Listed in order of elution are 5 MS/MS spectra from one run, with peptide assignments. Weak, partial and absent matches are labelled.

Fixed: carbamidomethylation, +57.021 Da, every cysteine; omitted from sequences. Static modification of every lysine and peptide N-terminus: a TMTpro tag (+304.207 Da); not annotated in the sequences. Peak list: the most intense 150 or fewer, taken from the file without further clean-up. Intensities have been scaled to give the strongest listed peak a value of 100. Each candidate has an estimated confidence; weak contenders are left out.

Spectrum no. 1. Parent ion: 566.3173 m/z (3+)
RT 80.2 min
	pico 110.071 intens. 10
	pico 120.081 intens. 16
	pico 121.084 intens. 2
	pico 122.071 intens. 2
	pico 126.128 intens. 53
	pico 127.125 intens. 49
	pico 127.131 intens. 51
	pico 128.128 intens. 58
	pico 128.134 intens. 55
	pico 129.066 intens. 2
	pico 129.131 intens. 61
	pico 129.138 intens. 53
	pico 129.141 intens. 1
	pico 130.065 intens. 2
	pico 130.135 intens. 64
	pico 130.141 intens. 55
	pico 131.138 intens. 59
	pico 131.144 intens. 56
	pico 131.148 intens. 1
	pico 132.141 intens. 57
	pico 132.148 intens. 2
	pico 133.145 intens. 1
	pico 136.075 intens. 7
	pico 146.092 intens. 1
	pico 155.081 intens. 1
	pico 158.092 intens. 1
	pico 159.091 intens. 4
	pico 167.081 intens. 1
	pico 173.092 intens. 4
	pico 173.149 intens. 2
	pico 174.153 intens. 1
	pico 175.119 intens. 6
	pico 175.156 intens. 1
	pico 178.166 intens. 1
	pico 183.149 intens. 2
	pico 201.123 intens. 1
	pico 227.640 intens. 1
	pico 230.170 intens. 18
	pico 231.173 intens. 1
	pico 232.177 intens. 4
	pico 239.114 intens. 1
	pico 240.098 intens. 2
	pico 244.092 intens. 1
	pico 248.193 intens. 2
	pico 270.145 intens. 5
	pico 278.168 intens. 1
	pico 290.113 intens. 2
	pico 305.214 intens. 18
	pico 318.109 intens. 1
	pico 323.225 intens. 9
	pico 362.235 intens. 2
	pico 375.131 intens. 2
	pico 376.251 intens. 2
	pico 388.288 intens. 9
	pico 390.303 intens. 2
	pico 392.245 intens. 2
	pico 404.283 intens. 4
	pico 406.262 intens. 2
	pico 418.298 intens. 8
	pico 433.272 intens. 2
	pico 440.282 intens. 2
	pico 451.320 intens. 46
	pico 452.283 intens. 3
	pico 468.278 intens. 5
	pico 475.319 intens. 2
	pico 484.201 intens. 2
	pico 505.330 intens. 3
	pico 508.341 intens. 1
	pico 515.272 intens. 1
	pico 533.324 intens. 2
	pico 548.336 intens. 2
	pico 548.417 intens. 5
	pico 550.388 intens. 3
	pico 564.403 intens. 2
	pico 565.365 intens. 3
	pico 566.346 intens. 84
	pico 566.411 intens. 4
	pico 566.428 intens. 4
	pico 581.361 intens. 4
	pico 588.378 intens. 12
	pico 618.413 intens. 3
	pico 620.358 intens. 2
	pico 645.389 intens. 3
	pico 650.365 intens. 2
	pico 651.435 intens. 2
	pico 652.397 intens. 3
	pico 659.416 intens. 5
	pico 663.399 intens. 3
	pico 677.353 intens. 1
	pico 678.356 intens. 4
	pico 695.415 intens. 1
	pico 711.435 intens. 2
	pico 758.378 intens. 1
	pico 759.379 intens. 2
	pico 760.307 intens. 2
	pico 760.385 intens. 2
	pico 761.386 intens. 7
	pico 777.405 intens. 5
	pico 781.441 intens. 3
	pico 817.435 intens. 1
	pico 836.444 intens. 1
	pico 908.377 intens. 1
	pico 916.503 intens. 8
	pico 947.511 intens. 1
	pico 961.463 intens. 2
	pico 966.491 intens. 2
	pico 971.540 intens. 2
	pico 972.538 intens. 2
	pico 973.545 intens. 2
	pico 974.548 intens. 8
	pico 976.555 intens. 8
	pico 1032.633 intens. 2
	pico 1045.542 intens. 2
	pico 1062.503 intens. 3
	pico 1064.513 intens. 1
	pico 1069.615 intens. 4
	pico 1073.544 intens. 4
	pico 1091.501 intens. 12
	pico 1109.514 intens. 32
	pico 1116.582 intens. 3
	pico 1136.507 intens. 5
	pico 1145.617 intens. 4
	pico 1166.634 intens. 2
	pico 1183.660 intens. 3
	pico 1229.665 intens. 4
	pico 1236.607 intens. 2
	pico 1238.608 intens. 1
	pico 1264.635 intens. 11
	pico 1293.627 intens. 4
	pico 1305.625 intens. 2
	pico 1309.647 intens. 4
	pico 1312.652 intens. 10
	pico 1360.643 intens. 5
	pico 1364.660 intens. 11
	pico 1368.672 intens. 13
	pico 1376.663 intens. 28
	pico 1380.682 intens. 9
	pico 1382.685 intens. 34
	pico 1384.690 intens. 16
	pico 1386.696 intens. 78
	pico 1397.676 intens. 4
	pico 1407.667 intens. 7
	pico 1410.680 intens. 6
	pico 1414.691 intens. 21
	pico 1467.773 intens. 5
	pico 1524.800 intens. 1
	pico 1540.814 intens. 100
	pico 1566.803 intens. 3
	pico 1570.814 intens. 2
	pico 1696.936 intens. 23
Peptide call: YLAEVASGEK + a sodium ion in place of a proton (+21.982 Da) (site open)
Estimated confidence: weak
What each peak is: 126.128 (tag reporter); 127.125 (tag reporter); 127.131 (tag reporter); 128.128 (tag reporter); 128.134 (tag reporter); 129.131 (tag reporter); 129.138 (tag reporter); 129.141 (tag reporter); 130.135 (tag reporter); 130.141 (tag reporter); 131.138 (tag reporter); 131.144 (tag reporter); 131.148 (tag reporter); 132.141 (tag reporter); 132.148 (tag reporter); 133.145 (tag reporter); 136.075 (imm Y); 305.214 (cleaved tag); 440.282 (a1); 451.320 (y1); 468.278 (b1); 581.361 (b2); 652.397 (b3); 781.441 (b4); 817.435 (y5); 916.503 (y6); 1045.542 (y7); 1116.582 (y8); 1229.665 (y9); 1696.936 (precursor)

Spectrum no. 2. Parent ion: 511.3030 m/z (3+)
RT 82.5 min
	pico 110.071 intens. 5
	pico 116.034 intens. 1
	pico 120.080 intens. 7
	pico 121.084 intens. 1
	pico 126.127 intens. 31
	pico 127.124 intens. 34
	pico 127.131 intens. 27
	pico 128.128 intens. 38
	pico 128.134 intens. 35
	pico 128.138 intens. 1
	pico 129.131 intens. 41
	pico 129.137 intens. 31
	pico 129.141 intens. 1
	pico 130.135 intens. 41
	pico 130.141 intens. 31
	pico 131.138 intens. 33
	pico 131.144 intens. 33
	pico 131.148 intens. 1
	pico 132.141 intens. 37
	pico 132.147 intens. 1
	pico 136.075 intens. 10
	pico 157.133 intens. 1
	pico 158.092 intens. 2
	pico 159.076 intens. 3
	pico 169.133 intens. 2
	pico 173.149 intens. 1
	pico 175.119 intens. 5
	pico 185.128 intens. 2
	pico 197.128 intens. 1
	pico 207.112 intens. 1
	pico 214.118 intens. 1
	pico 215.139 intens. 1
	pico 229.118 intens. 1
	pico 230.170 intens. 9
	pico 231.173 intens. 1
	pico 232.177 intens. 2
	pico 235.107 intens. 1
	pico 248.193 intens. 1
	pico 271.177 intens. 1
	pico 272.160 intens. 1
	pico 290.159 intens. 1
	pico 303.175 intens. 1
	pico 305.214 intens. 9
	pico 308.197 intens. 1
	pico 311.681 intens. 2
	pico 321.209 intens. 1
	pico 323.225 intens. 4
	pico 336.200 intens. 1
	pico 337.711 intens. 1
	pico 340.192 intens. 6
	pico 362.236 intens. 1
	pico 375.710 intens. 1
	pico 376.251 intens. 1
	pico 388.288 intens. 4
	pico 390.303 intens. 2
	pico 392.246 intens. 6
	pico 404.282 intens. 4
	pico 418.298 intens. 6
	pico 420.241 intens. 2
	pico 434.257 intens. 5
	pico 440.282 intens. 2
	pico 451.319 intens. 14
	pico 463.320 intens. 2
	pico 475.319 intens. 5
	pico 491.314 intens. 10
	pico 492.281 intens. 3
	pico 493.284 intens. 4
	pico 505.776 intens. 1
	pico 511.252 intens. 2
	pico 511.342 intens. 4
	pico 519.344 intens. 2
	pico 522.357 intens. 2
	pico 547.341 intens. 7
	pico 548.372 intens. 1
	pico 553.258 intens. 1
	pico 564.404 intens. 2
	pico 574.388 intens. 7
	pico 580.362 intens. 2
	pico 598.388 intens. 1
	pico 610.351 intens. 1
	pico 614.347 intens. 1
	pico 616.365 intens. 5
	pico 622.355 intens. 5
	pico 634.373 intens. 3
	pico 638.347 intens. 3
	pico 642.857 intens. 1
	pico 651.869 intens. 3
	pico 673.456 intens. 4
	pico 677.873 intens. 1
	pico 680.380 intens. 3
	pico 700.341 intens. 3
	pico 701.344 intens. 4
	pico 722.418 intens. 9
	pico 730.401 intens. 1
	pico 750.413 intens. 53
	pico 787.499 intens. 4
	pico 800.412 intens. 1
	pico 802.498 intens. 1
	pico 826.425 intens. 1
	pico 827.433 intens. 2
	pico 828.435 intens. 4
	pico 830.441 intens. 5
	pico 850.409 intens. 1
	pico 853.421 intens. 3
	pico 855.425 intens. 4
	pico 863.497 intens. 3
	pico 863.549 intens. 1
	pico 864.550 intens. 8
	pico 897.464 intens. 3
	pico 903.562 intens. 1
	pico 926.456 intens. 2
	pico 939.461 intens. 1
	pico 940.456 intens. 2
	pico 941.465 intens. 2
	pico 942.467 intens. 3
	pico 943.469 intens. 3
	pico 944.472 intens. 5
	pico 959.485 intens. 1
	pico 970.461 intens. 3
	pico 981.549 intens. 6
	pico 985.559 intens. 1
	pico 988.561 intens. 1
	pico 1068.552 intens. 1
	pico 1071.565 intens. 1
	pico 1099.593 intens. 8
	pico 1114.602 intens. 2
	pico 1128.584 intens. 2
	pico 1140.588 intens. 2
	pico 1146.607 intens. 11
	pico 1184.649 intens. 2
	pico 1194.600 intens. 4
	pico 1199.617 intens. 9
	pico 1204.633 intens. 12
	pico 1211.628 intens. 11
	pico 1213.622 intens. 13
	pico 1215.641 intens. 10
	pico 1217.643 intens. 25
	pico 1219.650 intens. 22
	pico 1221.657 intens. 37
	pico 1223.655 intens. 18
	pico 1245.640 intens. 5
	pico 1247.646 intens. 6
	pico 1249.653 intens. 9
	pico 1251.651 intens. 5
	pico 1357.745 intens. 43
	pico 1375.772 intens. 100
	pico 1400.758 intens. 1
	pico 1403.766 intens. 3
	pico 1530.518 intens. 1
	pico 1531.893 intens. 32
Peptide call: LEAALGEAK + a sodium ion in place of a proton (+21.982 Da) (site open)
Estimated confidence: very weak
What each peak is: 126.127 (tag reporter); 127.124 (tag reporter); 127.131 (tag reporter); 128.128 (tag reporter); 128.134 (tag reporter); 128.138 (tag reporter); 129.131 (tag reporter); 129.137 (tag reporter); 129.141 (tag reporter); 130.135 (tag reporter); 130.141 (tag reporter); 131.138 (tag reporter); 131.144 (tag reporter); 131.148 (tag reporter); 132.141 (tag reporter); 132.147 (tag reporter); 305.214 (cleaved tag); 390.303 (a1); 418.298 (b1); 451.319 (y1); 493.284 (y7++); 519.344 (a2); 522.357 (y2); 547.341 (b2); 730.401 (y4); 802.498 (b5); 985.559 (y7); 1114.602 (y8); 1531.893 (precursor)

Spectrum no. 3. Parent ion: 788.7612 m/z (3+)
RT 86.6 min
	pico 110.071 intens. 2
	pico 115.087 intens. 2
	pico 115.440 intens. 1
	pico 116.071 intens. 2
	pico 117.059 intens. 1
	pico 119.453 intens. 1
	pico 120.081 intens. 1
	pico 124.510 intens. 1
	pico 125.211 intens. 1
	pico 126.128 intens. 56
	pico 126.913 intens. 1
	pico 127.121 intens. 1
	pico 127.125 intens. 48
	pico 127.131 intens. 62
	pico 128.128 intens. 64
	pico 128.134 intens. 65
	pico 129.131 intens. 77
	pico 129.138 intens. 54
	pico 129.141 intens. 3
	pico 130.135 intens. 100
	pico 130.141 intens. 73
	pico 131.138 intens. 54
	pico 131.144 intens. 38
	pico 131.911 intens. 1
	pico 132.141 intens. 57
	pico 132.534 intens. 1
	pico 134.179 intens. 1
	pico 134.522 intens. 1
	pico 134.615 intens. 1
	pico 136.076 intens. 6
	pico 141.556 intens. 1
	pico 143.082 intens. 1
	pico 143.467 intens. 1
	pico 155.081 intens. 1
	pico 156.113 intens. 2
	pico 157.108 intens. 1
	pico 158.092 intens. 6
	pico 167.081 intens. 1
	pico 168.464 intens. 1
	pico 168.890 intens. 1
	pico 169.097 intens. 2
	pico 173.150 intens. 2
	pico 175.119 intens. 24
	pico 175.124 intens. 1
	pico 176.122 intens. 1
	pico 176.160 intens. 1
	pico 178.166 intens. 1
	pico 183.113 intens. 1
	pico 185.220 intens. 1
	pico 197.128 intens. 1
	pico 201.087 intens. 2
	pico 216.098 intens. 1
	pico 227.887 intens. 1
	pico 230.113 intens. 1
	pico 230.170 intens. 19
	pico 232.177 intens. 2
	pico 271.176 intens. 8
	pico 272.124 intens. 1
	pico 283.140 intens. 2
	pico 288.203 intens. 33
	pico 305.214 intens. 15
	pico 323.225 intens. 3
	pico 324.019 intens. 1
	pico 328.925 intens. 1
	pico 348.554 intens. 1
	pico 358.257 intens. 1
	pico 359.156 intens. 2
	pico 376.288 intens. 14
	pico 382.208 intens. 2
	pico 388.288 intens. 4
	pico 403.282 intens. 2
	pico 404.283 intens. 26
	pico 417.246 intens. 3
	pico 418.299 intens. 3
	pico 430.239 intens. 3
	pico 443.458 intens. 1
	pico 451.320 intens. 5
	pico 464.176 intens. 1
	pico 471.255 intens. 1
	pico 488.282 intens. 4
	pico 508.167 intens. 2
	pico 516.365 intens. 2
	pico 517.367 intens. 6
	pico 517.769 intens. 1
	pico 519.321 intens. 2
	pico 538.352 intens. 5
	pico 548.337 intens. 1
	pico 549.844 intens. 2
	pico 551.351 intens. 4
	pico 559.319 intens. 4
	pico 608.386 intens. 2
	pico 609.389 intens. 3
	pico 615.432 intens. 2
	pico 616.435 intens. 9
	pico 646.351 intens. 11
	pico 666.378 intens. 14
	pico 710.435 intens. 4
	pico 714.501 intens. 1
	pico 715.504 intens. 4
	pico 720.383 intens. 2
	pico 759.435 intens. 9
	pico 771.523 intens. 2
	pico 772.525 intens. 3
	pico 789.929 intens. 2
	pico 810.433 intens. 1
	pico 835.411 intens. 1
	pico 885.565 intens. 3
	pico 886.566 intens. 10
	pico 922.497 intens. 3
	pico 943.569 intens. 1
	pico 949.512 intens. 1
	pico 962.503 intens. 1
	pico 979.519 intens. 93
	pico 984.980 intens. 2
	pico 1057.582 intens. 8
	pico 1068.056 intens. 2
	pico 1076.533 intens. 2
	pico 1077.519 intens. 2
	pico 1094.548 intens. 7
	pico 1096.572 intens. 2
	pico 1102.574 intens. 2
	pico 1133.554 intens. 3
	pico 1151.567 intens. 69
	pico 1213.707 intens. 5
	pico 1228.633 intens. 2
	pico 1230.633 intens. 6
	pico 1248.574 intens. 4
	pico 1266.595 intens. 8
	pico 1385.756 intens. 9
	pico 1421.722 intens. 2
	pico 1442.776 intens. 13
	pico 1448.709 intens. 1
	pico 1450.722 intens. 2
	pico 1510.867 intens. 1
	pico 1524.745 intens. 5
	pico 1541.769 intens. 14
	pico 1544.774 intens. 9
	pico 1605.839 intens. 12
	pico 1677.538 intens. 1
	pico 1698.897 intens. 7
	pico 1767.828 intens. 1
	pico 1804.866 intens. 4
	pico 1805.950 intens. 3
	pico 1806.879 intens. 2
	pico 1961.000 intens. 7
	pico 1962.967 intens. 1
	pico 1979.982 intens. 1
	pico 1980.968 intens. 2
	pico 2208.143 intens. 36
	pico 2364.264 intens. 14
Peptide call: VFDKDGN[Deamidated]GYISAAELR
Estimated confidence: very strong
What each peak is: 115.087 (internal-AA-CO); 120.081 (imm F); 126.128 (tag reporter); 127.121 (tag reporter); 127.125 (tag reporter); 127.131 (tag reporter); 128.128 (tag reporter); 128.134 (tag reporter); 129.131 (tag reporter); 129.138 (tag reporter); 129.141 (tag reporter); 130.135 (tag reporter); 130.141 (tag reporter); 131.138 (tag reporter); 131.144 (tag reporter); 132.141 (tag reporter); 136.076 (imm Y); 143.082 (internal-AA); 157.108 (y1-H2O); 158.092 (y1-NH3); 175.119 (y1); 176.122 (y1 13C); 201.087 (internal-AE); 230.113 (internal-SAA); 271.176 (y2-NH3); 272.124 (internal-AAE); 288.203 (y2); 305.214 (cleaved tag); 359.156 (internal-SAAE); 376.288 (a1); 404.283 (b1); 417.246 (y3); 471.255 (y4-NH3); 488.282 (y4); 548.337 (internal-DK); 549.844 (b4++); 551.351 (b2); 559.319 (y5); 646.351 (y6); 666.378 (b3); 720.383 (internal-DKDG); 759.435 (y7); 810.433 (internal-FDKD); 922.497 (y8); 962.503 (y9-NH3); 979.519 (y9); 1076.533 (y10-H2O); 1077.519 (y10-NH3); 1094.548 (y10); 1133.554 (y11-H2O); 1151.567 (y11); 1213.707 (b5); 1248.574 (y12-H2O); 1266.595 (y12); 1385.756 (b7); 1442.776 (b8); 1605.839 (b9); 1698.897 (y13); 1805.950 (b11); 1961.000 (y15); 2364.264 (precursor)

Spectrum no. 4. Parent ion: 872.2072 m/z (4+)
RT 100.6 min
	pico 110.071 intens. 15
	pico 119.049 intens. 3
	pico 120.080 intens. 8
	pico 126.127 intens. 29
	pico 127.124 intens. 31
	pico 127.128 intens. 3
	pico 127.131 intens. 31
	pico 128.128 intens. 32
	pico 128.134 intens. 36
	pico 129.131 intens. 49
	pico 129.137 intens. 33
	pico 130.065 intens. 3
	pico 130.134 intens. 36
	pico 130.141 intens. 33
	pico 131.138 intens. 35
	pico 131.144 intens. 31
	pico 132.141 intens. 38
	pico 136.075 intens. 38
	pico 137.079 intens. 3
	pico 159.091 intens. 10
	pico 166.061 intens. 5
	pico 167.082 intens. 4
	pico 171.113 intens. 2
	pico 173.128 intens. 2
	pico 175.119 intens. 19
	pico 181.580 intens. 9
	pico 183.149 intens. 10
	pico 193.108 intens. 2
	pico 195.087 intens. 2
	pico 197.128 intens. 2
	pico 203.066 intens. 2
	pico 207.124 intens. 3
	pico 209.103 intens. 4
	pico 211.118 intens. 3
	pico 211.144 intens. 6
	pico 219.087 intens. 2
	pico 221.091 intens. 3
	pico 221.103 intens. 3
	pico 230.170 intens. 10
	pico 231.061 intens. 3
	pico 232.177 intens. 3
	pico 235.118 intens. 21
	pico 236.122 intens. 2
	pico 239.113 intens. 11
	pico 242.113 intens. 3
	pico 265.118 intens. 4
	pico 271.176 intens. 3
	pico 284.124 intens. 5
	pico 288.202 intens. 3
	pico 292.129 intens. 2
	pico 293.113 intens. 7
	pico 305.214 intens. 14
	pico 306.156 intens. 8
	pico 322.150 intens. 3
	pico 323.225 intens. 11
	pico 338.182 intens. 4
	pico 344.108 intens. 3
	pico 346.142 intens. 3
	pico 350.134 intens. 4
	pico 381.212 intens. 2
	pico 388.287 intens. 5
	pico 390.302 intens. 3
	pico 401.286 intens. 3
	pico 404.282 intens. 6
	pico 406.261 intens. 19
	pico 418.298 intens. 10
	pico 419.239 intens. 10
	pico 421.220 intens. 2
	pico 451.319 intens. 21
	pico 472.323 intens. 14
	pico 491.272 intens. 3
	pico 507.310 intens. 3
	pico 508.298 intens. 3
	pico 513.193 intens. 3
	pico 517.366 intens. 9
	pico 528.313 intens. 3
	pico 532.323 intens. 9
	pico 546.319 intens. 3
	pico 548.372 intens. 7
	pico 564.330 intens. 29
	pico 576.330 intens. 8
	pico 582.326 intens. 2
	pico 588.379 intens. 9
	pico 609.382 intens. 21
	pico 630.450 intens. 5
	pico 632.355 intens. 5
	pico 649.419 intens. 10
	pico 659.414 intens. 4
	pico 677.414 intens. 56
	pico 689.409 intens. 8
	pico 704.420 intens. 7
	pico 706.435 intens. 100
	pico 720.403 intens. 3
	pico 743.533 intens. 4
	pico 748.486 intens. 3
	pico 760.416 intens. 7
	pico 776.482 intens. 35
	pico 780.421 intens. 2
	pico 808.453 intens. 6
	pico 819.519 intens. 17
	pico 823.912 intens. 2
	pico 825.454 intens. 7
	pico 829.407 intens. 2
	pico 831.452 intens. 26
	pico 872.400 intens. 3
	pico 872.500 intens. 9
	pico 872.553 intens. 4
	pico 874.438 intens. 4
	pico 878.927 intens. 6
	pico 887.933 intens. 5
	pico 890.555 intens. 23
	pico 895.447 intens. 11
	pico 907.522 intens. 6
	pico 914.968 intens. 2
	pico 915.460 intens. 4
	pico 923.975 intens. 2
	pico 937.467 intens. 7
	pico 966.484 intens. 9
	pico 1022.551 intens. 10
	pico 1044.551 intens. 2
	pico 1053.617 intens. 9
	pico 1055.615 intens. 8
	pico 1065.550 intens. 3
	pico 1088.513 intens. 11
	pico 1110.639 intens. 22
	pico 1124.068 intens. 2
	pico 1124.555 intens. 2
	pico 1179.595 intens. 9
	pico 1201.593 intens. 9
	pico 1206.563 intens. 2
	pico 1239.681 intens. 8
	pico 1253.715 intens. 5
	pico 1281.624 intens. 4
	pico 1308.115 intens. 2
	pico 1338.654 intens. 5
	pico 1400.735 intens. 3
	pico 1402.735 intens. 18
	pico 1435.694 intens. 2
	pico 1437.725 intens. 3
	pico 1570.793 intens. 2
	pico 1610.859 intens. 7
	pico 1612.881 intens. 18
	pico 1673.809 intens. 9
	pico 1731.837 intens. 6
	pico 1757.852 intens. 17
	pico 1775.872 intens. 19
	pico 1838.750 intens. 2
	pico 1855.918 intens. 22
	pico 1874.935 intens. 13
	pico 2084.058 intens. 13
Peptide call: TTGIVMD[Dehydrated]SGDGVTH[Oxidation]TVPIYEGYALPHAILR
Estimated confidence: weak
Other candidates: TTGIVM[Oxidation]D[Dehydrated]SGDGVTHTVPIYEGYALPHAILR (very weak); TTGIVM[Oxidation]DSGD[Dehydrated]GVTHTVPIYEGYALPHAILR (very weak); TTGIVM[Oxidation]DS[Dehydrated]GDGVTHTVPIYEGYALPHAILR (very weak)
Too few site-determining ions to place the modification firmly.
What each peak is, taking the likeliest candidate: 110.071 (imm H); 126.127 (tag reporter); 127.124 (tag reporter); 127.128 (tag reporter); 127.131 (tag reporter); 128.128 (tag reporter); 128.134 (tag reporter); 129.131 (tag reporter); 129.137 (tag reporter); 130.134 (tag reporter); 130.141 (tag reporter); 131.138 (tag reporter); 131.144 (tag reporter); 132.141 (tag reporter); 136.075 (imm Y); 137.079 (imm Y 13C); 171.113 (internal-GI); 175.119 (y1); 183.149 (internal-PI-CO); 197.128 (internal-VP); 207.124 (internal-PH-CO); 209.103 (internal-HA); 211.144 (internal-PI); 221.091 (internal-GY); 235.118 (internal-PH); 236.122 (internal-PH 13C); 265.118 (internal-YE-CO); 271.176 (y2-NH3); 288.202 (y2); 292.129 (internal-GYA); 293.113 (internal-YE); 305.214 (cleaved tag); 306.156 (internal-PHA); 350.134 (internal-YEG); 401.286 (y3); 406.261 (b1); 419.239 (internal-ALPH); 472.323 (y4); 507.310 (b2); 513.193 (internal-YEGY); 532.323 (internal-PHAIL); 546.319 (b3-H2O); 564.330 (b3); 609.382 (y5); 649.419 (a4); 677.414 (b4); 689.409 (y6-NH3); 706.435 (y6); 748.486 (a5); 776.482 (b5); 819.519 (y7); 878.927 (b15-H2O++); 887.933 (b15++); 890.555 (y8); 907.522 (b6); 937.467 (b16++); 1053.617 (y9); 1110.639 (y10); 1124.068 (b19++); 1239.681 (y11); 1281.624 (y24-NH3++); 1402.735 (y12); 1612.881 (y14); 1673.809 (b14); 1855.918 (b16-H2O); 2084.058 (b18)

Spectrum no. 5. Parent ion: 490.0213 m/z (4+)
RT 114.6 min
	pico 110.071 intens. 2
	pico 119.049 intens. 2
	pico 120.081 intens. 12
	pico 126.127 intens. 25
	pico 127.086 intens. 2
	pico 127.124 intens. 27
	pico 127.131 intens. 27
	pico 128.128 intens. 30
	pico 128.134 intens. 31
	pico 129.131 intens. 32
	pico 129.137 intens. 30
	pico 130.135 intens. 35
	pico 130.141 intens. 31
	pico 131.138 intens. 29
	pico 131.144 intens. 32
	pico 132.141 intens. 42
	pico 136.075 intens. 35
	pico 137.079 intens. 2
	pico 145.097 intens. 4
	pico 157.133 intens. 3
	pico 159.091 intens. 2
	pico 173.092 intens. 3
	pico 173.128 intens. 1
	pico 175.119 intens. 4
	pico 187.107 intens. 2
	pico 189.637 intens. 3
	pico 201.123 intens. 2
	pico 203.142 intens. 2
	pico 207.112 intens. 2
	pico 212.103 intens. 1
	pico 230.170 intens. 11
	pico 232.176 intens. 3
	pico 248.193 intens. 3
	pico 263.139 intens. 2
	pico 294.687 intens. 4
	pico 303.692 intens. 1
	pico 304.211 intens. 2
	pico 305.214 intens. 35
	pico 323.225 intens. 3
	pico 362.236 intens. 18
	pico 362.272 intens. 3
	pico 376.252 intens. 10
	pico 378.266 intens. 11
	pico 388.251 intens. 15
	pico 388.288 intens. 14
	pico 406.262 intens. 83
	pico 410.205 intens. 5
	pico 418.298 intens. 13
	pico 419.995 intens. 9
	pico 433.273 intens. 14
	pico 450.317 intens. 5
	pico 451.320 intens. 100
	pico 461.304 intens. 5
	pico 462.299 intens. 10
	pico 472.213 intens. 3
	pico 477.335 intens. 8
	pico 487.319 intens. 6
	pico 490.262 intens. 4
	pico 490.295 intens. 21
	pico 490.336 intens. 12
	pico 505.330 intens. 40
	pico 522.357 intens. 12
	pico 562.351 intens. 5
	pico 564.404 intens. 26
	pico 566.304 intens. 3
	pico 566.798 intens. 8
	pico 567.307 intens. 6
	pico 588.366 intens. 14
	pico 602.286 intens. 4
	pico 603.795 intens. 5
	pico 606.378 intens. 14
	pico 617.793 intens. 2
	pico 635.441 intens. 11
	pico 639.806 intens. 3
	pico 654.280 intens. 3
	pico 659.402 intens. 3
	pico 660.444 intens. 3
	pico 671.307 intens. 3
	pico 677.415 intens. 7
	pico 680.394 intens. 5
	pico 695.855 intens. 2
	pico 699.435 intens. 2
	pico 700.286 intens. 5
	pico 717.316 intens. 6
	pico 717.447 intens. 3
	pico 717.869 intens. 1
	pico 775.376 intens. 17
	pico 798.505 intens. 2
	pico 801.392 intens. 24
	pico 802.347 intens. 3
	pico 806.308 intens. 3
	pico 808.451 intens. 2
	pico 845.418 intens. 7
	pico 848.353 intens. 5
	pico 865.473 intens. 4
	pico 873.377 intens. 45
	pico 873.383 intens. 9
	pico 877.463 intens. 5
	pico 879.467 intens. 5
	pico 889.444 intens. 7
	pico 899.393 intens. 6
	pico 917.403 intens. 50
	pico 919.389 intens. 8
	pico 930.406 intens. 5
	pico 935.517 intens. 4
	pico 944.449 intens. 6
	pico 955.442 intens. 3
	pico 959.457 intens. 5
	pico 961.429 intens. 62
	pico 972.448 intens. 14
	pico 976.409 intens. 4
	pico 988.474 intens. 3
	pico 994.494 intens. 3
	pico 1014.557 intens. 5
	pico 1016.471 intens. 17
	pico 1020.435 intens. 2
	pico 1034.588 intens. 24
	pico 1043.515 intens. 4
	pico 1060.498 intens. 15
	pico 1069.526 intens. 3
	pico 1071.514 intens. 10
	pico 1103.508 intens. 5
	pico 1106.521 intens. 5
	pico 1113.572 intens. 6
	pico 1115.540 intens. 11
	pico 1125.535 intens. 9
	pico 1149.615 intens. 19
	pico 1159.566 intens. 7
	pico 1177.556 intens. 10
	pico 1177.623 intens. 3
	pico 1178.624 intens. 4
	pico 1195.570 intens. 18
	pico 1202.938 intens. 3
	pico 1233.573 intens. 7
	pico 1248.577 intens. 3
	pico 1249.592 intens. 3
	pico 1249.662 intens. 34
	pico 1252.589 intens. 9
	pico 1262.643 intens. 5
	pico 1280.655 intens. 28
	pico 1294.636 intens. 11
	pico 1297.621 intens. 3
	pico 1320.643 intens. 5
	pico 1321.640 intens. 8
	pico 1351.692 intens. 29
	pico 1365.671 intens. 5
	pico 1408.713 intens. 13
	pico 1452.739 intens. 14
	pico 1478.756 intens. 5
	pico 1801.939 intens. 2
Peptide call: TVTAMDVVYALK + a calcium ion in place of two protons (+37.947 Da) (site open)
Estimated confidence: strong
What each peak is: 126.127 (tag reporter); 127.124 (tag reporter); 127.131 (tag reporter); 128.128 (tag reporter); 128.134 (tag reporter); 129.131 (tag reporter); 129.137 (tag reporter); 130.135 (tag reporter); 130.141 (tag reporter); 131.138 (tag reporter); 131.144 (tag reporter); 132.141 (tag reporter); 136.075 (imm Y); 137.079 (imm Y 13C); 145.097 (internal-TA-CO); 173.092 (internal-TA); 173.128 (internal-VT-CO); 201.123 (internal-VT); 263.139 (internal-VY); 305.214 (cleaved tag); 378.266 (a1); 406.262 (b1); 451.320 (y1); 477.335 (a2); 487.319 (b2-H2O); 505.330 (b2); 564.404 (y2); 566.304 (y7-H2O++); 566.798 (y7-NH3++); 588.366 (b3-H2O); 606.378 (b3); 635.441 (y3); 659.402 (b4-H2O); 677.415 (b4); 717.869 (y10-H2O++); 798.505 (y4); 808.451 (b5); 961.429 (b6); 1060.498 (b7); 1149.615 (y7); 1159.566 (b8); 1262.643 (y8-H2O); 1280.655 (y8); 1351.692 (y9); 1452.739 (y10)

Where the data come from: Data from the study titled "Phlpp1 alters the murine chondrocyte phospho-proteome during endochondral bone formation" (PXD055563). Origin (species): Mus musculus. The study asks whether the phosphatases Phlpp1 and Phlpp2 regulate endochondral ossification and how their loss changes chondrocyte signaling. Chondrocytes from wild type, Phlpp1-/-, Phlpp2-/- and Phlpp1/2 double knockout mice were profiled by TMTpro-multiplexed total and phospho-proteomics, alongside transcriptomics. The sample: material: chondrocytes; extract: total protein (unenriched); fraction: 05. Digest: trypsin. Analysis was carried out on Orbitrap Fusion Lumos.